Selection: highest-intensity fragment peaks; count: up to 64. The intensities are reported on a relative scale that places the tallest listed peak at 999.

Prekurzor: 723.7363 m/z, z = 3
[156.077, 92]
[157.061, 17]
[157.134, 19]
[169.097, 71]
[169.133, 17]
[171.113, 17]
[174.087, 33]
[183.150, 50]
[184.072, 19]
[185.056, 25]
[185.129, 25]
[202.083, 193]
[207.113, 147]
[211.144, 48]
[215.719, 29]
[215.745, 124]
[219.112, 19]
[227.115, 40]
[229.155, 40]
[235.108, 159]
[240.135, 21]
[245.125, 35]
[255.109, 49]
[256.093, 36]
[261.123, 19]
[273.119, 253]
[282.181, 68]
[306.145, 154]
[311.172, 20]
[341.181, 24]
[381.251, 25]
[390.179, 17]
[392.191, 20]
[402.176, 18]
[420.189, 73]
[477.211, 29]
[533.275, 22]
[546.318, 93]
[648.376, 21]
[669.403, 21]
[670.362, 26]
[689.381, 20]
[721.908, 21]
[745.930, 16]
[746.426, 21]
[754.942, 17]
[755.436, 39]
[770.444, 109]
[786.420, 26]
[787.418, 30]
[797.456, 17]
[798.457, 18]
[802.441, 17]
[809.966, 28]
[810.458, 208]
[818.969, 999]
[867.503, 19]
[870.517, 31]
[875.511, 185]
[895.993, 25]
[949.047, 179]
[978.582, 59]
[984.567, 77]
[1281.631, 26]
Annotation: y(7) (870.52) | y(11)²⁺ (648.38) | y(12)²⁺ (721.91) | y(13)²⁺ (770.44) | y(14)²⁺ (818.97) | y(15)²⁺ (875.51) | y(16)²⁺ (949.05) | y(17)²⁺ (984.57) | b(2) (202.08) | b(3) (273.12) | b(4) (420.19) | b(5) (533.28) | y(14)-H2O²⁺ (809.97) | y(14)-NH3²⁺ (810.46) | b(2)-H2O (184.07) | b(2)-NH3 (185.06) | b(3)-H2O (255.11) | b(3)-NH3 (256.09) | b(4)-H2O (402.18) | a(2) (174.09) | a(3) (245.13) | a(4) (392.19) | VA internal (171.11) | LP-CO internal (183.15) | FS-CO internal (207.11) | LP internal (211.14) | AF internal (219.11) | FS internal (235.11) | SAF internal (306.15) | IPVA internal (381.25) | PPFSQI internal (670.36)
Best hit: NSAFLPPFSQIPVARRQIQ, probability 0.90
Calculated mass: 2168.1855 Da | Share of listed intensity explained: 74% | Bonds covered: 8 of 18 | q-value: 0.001 | Taxon: Hermetia illucens | Stretches of unproven order: N1-S2, S9-P12, V13-Q19

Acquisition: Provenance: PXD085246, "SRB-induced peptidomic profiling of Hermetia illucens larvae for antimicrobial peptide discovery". Organism: Hermetia illucens. Experimental condition: material: whole larvae; time: fifth-instar larvae, 24 h after challenge; treatment: untreated control; extract: 8 M urea lysate, ultrafiltration filtrate (peptides). Which protease was used? None; the peptides were measured undigested. Spectra were recorded on Q Exactive HF-X using HCD fragmentation.